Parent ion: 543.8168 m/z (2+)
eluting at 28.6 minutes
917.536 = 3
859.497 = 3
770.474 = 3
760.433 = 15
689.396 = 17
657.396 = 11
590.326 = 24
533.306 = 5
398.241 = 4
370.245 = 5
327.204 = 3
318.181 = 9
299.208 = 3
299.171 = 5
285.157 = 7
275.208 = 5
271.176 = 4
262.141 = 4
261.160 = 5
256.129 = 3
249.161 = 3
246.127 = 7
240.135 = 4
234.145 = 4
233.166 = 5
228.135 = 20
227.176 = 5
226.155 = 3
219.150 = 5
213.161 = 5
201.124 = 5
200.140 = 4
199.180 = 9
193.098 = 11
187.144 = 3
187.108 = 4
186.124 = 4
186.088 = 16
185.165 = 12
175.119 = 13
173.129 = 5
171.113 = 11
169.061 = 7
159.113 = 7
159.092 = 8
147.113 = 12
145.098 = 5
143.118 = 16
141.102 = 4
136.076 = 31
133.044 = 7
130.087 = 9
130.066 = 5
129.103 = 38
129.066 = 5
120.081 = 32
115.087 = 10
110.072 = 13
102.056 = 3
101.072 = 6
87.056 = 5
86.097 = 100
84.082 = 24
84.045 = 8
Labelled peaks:
86.097	imm L/I
590.326	y6
228.135	b3
689.396	y7
760.433	y8
175.119	y1
87.056	a2
370.245	a5
533.306	y5
200.140	a3
398.241	b5
299.208	a4
327.204	b4
859.497	y9
Interpretation: GGIVAVGTSVAR (very strong)
Modifications: none | Monoisotopic mass: 1085.6193 Da | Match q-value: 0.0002 | Precursor neutral mass: 1085.619 Da | Residues whose order the peaks leave open: G1-I3, T8-A11

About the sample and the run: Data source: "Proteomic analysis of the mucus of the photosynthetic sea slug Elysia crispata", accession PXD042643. The sample comes from Elysia crispata. Conditions of this sample: material: mucus; time: adult. Protein digestion was performed with trypsin. Note that the data were acquired on Q Exactive with HCD fragmentation.